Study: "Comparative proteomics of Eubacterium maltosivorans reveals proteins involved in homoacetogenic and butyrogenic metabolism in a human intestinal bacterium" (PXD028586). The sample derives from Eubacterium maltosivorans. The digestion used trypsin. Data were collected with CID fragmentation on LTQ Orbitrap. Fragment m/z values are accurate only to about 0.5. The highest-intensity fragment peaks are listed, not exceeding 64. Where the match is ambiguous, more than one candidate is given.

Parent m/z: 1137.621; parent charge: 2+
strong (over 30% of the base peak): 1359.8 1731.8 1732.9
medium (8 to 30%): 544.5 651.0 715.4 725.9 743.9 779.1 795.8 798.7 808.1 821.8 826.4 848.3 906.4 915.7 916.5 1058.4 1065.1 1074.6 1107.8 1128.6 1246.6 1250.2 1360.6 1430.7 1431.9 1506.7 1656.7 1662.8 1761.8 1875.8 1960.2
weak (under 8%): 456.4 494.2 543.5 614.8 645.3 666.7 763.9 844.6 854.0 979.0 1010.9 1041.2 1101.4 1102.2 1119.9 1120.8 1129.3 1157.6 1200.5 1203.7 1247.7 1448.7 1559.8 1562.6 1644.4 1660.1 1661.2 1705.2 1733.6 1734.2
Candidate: IRETIANYLTAIAETAPEAVK (very high)
PTMs: none | Chemical formula: C101H168N26O33 | Calculated mass: 2273.2267 Da | Explained intensity: 51% | Backbone bonds with an ion: 9 of 20 | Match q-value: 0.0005 | Protein match: Pyruvate:ferredoxin oxidoreductase (nifJ, A0A4P9C5U9) | Order taken from the database: I1-E3, T4-A6, Y8-L9, T10-A11, T15-A16, P17-K21
Marked peaks:
m/z 543.5: y5
m/z 715.4: y7
m/z 795.8: y15++
m/z 798.7: b7
m/z 826.4: y8-H2O
m/z 844.6: y8
m/z 915.7: y9
m/z 1074.6: b9
m/z 1128.6: precursor-H2O++
m/z 1157.6: b10-H2O
m/z 1200.5: y12
m/z 1246.6: b11
m/z 1247.7: b11 M+1
m/z 1359.8: b12
m/z 1360.6: b12 M+1
m/z 1430.7: b13
m/z 1431.9: b13 M+1
m/z 1559.8: b14
m/z 1731.8: b16
m/z 1732.9: b16 M+1
m/z 1875.8: y18